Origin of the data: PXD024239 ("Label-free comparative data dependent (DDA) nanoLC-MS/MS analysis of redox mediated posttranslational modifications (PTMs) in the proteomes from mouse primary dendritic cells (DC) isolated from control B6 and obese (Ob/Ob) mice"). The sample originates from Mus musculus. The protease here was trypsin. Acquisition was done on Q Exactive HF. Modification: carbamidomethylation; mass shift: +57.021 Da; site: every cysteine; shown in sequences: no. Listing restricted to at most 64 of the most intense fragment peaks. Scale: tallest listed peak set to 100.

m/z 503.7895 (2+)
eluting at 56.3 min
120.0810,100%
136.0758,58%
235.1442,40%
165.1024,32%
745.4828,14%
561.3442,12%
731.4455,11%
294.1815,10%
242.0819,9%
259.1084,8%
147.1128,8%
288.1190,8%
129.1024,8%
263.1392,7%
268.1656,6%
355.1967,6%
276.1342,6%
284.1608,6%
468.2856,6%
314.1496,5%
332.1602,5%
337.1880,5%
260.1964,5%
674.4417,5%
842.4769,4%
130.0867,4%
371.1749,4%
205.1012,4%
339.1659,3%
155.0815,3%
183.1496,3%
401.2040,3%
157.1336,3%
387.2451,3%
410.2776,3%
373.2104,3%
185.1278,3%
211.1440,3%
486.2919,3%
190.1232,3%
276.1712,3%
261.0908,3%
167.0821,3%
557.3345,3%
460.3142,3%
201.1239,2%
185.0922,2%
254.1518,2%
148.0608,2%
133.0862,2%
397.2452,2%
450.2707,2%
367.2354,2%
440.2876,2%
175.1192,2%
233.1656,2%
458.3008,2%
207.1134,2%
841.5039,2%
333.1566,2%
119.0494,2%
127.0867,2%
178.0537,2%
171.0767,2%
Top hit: FQGLGPLFK
Chance of being right: 0.98
Alternatives: -
Mods: none | Monoisotopic mass: 1005.5648 Da | Explained intensity: 38% | Cleavages seen: 5 of 8 | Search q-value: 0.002 | Order not fixed by the main ion series: F1-Q2, G5-L7
Fragment annotation: imm. F (120.0810), y5 (561.3442), y7 (731.4455), y2 (294.1815), b2-17 (259.1084), y1 (147.1128), y1-18 (129.1024), internal-LGP (268.1656), b2 (276.1342), y8-17 (842.4769), y1-17 (130.0867), y2-18 (276.1712), b3 (333.1566)